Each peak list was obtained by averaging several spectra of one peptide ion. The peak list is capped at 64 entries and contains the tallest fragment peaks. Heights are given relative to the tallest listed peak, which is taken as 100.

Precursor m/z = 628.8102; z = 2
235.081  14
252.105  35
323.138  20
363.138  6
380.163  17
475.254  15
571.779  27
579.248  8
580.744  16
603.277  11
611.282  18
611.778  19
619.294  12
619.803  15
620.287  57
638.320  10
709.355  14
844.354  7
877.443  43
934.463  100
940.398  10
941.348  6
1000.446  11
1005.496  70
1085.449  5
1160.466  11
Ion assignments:
y_10+: 934.463
y_11+: 1005.496
parent-NH3++: 620.287
y_9+: 877.443
b_2+: 252.105
y_12++: 571.779
b_3+: 323.138
b_4+: 380.163
parent-H2O++: 619.803
y_5+: 475.254
b_2-NH3+: 235.081
y_7+: 709.355
b_7+: 619.294
y_6+: 638.320
b_4-NH3+: 363.138
Suggested sequence: NHAGPAAYAAASR
How sure: near certain
Formula: C53H81N19O17 | Theoretical neutral mass: 1255.6058 Da | Matched intensity: 79% | Order not fixed by the main ion series: P5-A6, A9-R13

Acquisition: Species sampled: Zea mays. Method used for fragmentation: CID.